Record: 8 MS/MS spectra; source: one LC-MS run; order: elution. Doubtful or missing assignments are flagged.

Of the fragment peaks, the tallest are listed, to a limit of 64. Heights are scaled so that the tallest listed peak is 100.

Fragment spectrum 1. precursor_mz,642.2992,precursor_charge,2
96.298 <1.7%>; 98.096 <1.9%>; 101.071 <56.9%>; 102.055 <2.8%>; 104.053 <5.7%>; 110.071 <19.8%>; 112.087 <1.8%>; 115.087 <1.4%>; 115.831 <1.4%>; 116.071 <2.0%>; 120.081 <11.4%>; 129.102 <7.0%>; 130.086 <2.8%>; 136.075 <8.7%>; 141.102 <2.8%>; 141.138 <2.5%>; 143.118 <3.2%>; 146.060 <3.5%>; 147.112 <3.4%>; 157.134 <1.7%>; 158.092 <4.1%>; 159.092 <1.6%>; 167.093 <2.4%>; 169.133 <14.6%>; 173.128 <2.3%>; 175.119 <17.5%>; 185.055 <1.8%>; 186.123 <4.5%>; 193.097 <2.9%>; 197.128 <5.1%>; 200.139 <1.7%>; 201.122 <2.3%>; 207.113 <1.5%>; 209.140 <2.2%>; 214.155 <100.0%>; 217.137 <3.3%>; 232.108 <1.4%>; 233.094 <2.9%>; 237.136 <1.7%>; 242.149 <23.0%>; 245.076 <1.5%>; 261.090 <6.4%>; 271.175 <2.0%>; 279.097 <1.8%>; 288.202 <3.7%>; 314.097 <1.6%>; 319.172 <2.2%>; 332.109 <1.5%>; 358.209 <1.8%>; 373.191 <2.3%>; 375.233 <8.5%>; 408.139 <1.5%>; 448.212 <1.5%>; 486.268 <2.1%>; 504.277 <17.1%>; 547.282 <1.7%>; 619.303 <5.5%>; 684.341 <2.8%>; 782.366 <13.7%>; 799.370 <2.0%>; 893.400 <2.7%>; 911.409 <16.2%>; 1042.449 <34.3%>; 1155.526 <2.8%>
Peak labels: [(101.071, "a1"), (102.055, "immonium E"), (104.053, "immonium M"), (112.087, "immonium R-NH3"), (136.075, "immonium Y"), (158.092, "y1-NH3"), (173.128, "internal SL-CO"), (175.119, "y1"), (201.122, "internal SL"), (214.155, "a2"), (233.094, "internal ME-CO"), (242.149, "b2"), (245.076, "internal DE"), (261.090, "internal ME"), (271.175, "y2-NH3"), (279.097, "internal YD"), (288.202, "y2"), (314.097, "internal DES-H2O"), (332.109, "internal DES"), (358.209, "y3-NH3"), (373.191, "b3"), (375.233, "y3"), (408.139, "internal EYD"), (486.268, "y4-H2O"), (504.277, "y4"), (619.303, "y5"), (782.366, "y6"), (893.400, "y7-H2O"), (911.409, "y7"), (1042.449, "y8"), (1155.526, "y9")]
Top hit: (cam)-ALMEYDESLR
Estimated confidence: high, 90%
Not ruled out: nothing close
PTMs: carbamidomethylation on the N-terminus | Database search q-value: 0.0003

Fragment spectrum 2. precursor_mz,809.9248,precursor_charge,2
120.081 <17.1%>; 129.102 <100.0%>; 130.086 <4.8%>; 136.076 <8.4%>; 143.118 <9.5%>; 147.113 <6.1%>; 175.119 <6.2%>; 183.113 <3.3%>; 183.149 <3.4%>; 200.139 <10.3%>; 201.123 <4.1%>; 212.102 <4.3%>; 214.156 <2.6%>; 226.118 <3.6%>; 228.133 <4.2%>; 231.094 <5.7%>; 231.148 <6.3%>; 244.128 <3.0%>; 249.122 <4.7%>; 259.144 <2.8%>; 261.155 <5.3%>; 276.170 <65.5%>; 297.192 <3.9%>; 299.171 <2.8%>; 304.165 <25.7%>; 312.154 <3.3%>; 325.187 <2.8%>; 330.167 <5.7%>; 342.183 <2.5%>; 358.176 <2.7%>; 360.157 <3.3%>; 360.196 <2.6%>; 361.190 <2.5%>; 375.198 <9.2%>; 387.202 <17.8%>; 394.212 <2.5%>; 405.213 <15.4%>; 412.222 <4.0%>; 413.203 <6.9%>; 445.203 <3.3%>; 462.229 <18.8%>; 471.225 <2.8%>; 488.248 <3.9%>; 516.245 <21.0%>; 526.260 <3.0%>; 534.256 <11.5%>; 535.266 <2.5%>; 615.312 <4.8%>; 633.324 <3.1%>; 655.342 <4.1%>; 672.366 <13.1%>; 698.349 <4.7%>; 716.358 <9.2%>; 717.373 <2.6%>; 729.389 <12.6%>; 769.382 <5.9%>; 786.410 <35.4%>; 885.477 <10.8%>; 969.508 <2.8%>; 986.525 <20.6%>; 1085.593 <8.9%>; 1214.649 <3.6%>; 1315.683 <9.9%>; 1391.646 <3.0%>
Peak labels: [(120.081, "immonium F"), (129.102, "a1"), (130.086, "y1-NH3"), (147.113, "y1"), (183.113, "internal VT-H2O"), (201.123, "internal VT"), (212.102, "internal GGP"), (244.128, "y2-NH3"), (249.122, "internal FT"), (261.155, "y2"), (276.170, "a2"), (304.165, "b2"), (312.154, "internal TEV-H2O"), (325.187, "internal GGPL"), (330.167, "internal TEV"), (358.176, "y3-NH3"), (375.198, "y3"), (387.202, "b3-H2O"), (405.213, "b3"), (445.203, "y4-NH3"), (462.229, "y4"), (516.245, "b4-H2O"), (526.260, "internal PLSNN"), (534.256, "b4"), (615.312, "b5-H2O"), (633.324, "b5"), (655.342, "y6-NH3"), (672.366, "y6"), (716.358, "b6-H2O"), (729.389, "y7"), (769.382, "y8-NH3"), (786.410, "y8"), (885.477, "y9"), (986.525, "y10"), (1085.593, "y11"), (1315.683, "y13")]
Top hit: (cam)-VFTEVTVGGPLSNNK
Estimated confidence: moderate, 65%
Not ruled out: nothing close

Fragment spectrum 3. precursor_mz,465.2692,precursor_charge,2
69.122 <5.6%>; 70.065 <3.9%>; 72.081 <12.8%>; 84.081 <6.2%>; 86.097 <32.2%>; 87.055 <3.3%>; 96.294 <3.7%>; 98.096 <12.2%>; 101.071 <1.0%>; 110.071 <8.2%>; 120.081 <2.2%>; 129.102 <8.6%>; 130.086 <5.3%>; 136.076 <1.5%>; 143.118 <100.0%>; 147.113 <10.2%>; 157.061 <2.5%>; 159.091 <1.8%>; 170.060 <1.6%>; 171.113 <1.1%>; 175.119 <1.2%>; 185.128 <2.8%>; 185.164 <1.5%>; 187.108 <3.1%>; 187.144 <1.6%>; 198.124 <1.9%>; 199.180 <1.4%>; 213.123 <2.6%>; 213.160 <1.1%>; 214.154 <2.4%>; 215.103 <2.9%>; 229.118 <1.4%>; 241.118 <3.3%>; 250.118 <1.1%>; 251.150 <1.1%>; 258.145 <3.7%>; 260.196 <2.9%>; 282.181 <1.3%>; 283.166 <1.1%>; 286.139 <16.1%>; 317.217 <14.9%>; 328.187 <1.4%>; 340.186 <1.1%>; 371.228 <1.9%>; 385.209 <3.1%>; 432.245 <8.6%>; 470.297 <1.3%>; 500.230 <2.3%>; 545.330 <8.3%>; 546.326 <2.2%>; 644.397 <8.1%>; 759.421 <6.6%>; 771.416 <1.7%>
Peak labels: [(72.081, "immonium V"), (84.081, "immonium K-NH3"), (86.097, "immonium L/I"), (129.102, "y1-H2O"), (130.086, "y1-NH3"), (143.118, "a1"), (147.113, "y1"), (171.113, "b1"), (185.164, "internal VL-CO"), (187.108, "internal DV-CO"), (213.160, "internal VL"), (215.103, "internal DV"), (229.118, "internal LD"), (258.145, "a2"), (260.196, "y2"), (286.139, "b2"), (317.217, "y3"), (328.187, "internal DVL"), (385.209, "b3"), (432.245, "y4"), (545.330, "y5"), (644.397, "y6"), (759.421, "y7")]
Top hit: (cam)-LDVLDGLK
Estimated confidence: high, 85%
Not ruled out: nothing close
PTMs: carbamidomethylation on the N-terminus | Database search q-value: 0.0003

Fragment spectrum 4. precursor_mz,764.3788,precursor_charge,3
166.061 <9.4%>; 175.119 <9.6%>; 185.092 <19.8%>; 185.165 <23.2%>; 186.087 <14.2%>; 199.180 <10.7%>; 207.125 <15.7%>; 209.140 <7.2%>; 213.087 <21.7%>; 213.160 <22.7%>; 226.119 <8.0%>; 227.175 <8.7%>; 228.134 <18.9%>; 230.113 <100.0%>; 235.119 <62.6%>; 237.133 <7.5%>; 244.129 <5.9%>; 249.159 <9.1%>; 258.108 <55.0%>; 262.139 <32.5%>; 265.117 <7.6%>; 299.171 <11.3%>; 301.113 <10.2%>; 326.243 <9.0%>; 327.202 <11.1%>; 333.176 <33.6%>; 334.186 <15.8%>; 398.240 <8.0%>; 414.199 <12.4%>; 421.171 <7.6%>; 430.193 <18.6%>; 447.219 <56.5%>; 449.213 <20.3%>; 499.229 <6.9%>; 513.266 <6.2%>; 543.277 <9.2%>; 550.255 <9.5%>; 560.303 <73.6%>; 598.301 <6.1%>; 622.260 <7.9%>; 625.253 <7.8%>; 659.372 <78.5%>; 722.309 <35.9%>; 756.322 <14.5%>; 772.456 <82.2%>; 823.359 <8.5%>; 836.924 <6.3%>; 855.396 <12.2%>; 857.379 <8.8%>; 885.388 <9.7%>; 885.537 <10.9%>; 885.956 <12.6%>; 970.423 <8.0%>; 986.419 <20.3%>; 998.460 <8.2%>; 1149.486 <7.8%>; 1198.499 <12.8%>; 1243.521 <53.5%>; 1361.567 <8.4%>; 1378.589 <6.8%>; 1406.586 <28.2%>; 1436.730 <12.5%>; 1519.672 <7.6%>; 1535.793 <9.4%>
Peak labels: [(185.165, "internal IV-CO"), (186.087, "internal NA"), (199.180, "internal II-CO"), (207.125, "internal PH-CO"), (209.140, "internal HV-CO"), (213.160, "internal IV"), (227.175, "internal II"), (228.134, "internal LN"), (230.113, "a2"), (235.119, "internal PH"), (237.133, "internal HV"), (244.129, "y2-H2O"), (258.108, "b2"), (262.139, "y2"), (265.117, "internal YT"), (299.171, "internal LNA"), (301.113, "internal NAD"), (326.243, "internal IIV"), (327.202, "internal VLN"), (333.176, "y3"), (334.186, "internal PHV"), (398.240, "internal VLNA"), (414.199, "internal LNAD"), (421.171, "b3"), (430.193, "y4-NH3"), (447.219, "y4"), (449.213, "internal PHVD"), (499.229, "internal YTPH"), (543.277, "y5-NH3"), (560.303, "y5"), (622.260, "b11++"), (659.372, "y6"), (772.456, "y7"), (836.924, "y15++"), (855.396, "b7"), (885.537, "y8"), (970.423, "b8"), (1243.521, "b11"), (1378.589, "a12"), (1406.586, "b12"), (1436.730, "y13"), (1519.672, "b13"), (1535.793, "y14")]
Top hit: (cam)-AEYTPHVDTGDYIIVLNADK
Estimated confidence: low, 50%
Not ruled out: AE(cam)YTPHVDTGDYIIVLNADK (very low, 15%)
The site of the modification is ambiguous.

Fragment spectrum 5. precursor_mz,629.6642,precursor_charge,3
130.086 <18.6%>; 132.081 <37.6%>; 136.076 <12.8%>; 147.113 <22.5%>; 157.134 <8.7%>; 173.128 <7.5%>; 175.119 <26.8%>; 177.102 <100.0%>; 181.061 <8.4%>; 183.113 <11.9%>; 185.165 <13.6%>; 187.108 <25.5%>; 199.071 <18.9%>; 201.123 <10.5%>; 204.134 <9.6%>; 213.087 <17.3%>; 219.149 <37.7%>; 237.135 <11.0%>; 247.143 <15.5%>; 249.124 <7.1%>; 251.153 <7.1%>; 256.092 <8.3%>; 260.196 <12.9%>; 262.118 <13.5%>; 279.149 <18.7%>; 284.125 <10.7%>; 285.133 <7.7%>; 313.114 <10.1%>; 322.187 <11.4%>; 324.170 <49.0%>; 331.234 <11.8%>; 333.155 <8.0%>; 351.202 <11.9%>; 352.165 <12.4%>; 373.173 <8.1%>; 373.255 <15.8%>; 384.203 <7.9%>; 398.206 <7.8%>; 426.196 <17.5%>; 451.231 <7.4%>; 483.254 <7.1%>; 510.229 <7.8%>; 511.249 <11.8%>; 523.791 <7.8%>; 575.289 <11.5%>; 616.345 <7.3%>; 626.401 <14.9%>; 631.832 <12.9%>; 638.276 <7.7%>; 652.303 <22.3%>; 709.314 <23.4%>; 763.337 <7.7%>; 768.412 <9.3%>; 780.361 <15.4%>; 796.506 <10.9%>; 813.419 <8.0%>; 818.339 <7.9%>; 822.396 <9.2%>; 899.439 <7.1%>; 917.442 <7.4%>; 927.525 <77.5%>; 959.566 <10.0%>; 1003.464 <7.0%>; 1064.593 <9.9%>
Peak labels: [(175.119, "y1"), (177.102, "a1"), (324.170, "a2"), (352.165, "b2"), (373.173, "internal VASD"), (373.255, "y3"), (451.231, "b3"), (523.791, "y9-H2O++"), (768.412, "y14++"), (927.525, "y8"), (1064.593, "y9")]
Top hit: (cam)-FFVASDVHPQTLDVVR
Estimated confidence: very low, 35%
Not ruled out: nothing close

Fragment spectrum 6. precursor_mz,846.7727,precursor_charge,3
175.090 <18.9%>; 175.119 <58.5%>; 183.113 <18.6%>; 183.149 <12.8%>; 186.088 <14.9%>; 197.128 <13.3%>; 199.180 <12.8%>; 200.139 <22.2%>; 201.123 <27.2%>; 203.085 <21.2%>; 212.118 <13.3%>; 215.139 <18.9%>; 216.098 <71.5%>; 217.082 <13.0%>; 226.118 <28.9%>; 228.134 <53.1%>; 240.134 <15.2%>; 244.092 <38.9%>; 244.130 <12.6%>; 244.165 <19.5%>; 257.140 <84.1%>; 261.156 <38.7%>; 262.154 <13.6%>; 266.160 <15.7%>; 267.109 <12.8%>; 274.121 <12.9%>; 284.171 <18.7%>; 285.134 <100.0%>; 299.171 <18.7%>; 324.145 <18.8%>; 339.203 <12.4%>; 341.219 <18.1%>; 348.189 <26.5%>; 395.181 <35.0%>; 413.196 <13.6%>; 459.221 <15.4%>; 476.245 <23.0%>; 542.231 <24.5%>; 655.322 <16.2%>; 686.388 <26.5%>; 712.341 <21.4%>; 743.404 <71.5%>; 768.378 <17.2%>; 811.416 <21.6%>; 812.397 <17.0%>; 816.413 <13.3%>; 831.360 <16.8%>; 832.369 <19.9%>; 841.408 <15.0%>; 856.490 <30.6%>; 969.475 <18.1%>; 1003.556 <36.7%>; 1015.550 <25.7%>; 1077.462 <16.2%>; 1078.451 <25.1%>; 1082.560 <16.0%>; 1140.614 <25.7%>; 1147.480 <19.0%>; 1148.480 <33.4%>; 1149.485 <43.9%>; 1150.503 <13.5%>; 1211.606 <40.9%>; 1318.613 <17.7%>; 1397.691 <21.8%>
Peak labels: [(183.113, "internal VT-H2O"), (201.123, "internal VT"), (216.098, "internal QS"), (244.130, "y2-NH3"), (257.140, "a2"), (261.156, "y2"), (285.134, "b2"), (324.145, "internal WH"), (339.203, "internal PLQ"), (348.189, "y3"), (395.181, "b3-H2O"), (413.196, "b3"), (459.221, "y4-NH3"), (476.245, "y4"), (542.231, "b4"), (655.322, "b5"), (686.388, "y6"), (712.341, "b6"), (743.404, "y7"), (811.416, "b7"), (841.408, "b14++"), (856.490, "y8"), (969.475, "b9"), (1003.556, "y9"), (1082.560, "b10"), (1140.614, "y10"), (1211.606, "b11"), (1397.691, "b12")]
Top hit: HFQELGVTGLEWHFIGPLQSNK selected as M+1
Estimated confidence: very high, 99%
Not ruled out: nothing close
PTMs: none | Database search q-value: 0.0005

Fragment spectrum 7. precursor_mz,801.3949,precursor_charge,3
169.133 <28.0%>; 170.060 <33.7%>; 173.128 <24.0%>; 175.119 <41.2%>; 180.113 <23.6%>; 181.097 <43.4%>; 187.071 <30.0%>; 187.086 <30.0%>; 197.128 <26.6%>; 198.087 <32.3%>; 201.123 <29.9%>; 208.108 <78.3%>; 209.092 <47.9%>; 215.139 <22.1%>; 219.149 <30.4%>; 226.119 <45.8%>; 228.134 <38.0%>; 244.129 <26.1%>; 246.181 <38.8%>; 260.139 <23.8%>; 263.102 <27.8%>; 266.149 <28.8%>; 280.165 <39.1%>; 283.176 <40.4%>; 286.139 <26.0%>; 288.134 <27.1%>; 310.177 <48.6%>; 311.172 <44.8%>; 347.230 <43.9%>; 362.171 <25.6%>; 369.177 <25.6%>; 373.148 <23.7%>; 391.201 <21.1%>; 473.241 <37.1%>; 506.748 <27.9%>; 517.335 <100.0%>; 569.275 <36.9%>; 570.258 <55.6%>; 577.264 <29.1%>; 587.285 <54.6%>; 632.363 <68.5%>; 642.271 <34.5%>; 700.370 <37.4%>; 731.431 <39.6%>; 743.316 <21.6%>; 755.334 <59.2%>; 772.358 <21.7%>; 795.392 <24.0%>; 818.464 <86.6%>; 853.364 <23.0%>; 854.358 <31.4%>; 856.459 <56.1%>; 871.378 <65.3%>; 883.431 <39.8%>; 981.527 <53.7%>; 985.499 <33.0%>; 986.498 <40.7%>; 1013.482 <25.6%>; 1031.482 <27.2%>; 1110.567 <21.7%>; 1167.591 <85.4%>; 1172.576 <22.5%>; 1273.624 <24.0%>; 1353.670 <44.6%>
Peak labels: [(169.133, "internal PV-CO"), (173.128, "internal TV-CO"), (187.071, "internal DA"), (197.128, "internal PV"), (201.123, "internal TV"), (208.108, "b2-H2O"), (209.092, "b2-NH3"), (215.139, "internal LT"), (226.119, "b2"), (244.129, "internal DK"), (246.181, "y2"), (263.102, "internal FD"), (286.139, "internal DGL"), (347.230, "y3"), (362.171, "internal VFD"), (373.148, "internal WGE"), (391.201, "internal DKF"), (517.335, "y5"), (569.275, "b5-H2O"), (570.258, "b5-NH3"), (587.285, "b5"), (632.363, "y6"), (731.431, "y7"), (755.334, "b7-H2O"), (795.392, "precursor-NH3+++"), (818.464, "y8"), (883.431, "b8-H2O"), (981.527, "y9"), (1031.482, "b9-NH3"), (1110.567, "y10"), (1167.591, "y11"), (1353.670, "y12")]
Top hit: QPVFDADKFWGEYSVDGLTVK selected as M+1
Estimated confidence: very high, 99%
Not ruled out: nothing close
PTMs: none | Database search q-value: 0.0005

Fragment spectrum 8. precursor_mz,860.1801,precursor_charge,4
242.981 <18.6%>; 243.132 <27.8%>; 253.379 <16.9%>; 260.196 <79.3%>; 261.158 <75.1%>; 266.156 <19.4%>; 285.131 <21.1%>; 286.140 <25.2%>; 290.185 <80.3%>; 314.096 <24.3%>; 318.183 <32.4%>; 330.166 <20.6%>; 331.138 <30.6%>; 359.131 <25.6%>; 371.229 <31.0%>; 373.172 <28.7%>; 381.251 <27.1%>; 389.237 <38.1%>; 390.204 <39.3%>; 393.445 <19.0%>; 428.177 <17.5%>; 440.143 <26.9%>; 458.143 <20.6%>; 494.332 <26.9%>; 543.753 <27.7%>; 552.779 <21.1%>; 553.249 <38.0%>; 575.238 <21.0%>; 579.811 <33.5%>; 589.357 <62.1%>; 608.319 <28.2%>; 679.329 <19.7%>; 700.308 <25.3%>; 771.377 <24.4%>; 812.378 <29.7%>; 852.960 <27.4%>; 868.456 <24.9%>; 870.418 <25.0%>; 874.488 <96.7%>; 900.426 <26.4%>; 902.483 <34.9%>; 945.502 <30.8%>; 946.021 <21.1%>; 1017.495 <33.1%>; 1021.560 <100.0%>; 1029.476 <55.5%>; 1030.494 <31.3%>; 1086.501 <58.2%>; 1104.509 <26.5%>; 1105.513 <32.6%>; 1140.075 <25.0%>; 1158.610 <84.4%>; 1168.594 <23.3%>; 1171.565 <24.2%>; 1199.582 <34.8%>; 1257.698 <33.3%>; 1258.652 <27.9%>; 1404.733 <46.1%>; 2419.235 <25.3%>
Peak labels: [(243.132, "internal IE"), (260.196, "y2"), (261.158, "b2"), (286.140, "internal GVE"), (318.183, "internal FGI"), (330.166, "internal SIE"), (371.229, "y3-H2O"), (373.172, "internal SGVE"), (389.237, "y3"), (390.204, "b3"), (543.753, "b9-H2O++"), (579.811, "y10++"), (589.357, "y5"), (870.418, "b7"), (874.488, "y8"), (945.502, "y17++"), (1017.495, "b8"), (1021.560, "y9"), (1086.501, "b9-H2O"), (1104.509, "b9"), (1105.513, "b9 13C"), (1158.610, "y10"), (1199.582, "b10-H2O"), (1257.698, "y11"), (1404.733, "y12")]
Top hit: IFETNH(cam)AFSIESDSGVELFVHFGIDTVELK
Estimated confidence: very low, 35%
Not ruled out: nothing close

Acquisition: Sample: Escherichia coli. Protease used: trypsin. MS instrument: Q Exactive | fragmentation: HCD.